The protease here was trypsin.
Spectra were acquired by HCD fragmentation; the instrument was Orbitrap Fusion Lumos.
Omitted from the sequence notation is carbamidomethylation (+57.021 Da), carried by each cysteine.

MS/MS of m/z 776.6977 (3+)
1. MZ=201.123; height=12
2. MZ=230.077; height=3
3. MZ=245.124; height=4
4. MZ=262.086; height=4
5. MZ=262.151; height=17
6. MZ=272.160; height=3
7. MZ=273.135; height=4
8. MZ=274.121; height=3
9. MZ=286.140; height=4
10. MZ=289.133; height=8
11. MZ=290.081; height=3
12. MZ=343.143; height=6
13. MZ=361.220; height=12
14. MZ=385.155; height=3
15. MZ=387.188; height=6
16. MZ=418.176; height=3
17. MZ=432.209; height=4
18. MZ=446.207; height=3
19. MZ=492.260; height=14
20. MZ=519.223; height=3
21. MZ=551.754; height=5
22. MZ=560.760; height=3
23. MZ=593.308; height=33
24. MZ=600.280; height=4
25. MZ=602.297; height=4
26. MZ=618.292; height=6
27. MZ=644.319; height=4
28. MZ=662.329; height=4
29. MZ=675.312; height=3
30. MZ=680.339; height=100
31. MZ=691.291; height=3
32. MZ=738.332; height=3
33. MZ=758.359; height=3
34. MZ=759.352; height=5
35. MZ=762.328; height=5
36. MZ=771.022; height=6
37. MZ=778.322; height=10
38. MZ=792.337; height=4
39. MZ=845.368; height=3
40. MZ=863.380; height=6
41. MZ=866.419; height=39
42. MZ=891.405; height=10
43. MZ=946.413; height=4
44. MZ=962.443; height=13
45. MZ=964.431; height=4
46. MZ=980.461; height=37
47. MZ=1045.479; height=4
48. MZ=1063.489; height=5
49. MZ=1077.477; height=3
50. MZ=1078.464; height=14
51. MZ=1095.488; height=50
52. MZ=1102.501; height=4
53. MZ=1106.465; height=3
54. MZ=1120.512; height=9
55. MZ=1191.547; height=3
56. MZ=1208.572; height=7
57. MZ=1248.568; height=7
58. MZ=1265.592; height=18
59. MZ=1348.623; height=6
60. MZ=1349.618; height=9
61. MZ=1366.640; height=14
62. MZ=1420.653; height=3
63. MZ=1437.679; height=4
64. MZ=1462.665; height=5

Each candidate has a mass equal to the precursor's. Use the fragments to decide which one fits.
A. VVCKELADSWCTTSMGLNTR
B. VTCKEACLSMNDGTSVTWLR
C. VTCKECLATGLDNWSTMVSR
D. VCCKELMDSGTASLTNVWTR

Option C: VTCKECLATGLDNWSTMVSR. The b and y ions that match come to 2 for A, 6 for B, 24 for C and 1 for D.

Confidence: secure
What each peak is: {"y2": 262.151, "y3": 361.220, "y4": 492.260, "y5": 593.308, "y6": 680.339, "y7": 866.419, "y8": 980.461, "y9": 1095.488, "y10": 1208.572, "y11": 1265.592, "y12": 1366.640, "y13": 1437.679, "b2": 201.123, "b5": 618.292, "b6": 778.322, "b7": 891.405, "b7(2+)": 446.207, "b8": 962.443, "b9": 1063.489, "b10": 1120.512, "b10(2+)": 560.760, "b12": 1348.623, "b13": 1462.665, "b19(2+)": 1077.477, "y6-H2O": 662.329, "y9-NH3": 1078.464, "y10-NH3": 1191.547, "y11-NH3": 1248.568, "y12-NH3": 1349.618, "y12-NH3(2+)": 675.312, "y13-NH3": 1420.653, "b3-H2O": 343.143, "b5-H2O": 600.280, "b9-H2O": 1045.479, "b10-H2O": 1102.501, "b10-H2O(2+)": 551.754, "parent-NH3(3+)": 771.022, "internal-DN": 230.077, "internal-TC": 262.086, "internal-TGL": 272.160, "internal-CL": 274.121, "internal-GLD": 286.140, "internal-CK": 289.133, "internal-EC": 290.081, "internal-TGLD": 387.188, "internal-CKE": 418.176, "internal-TCKE": 519.223}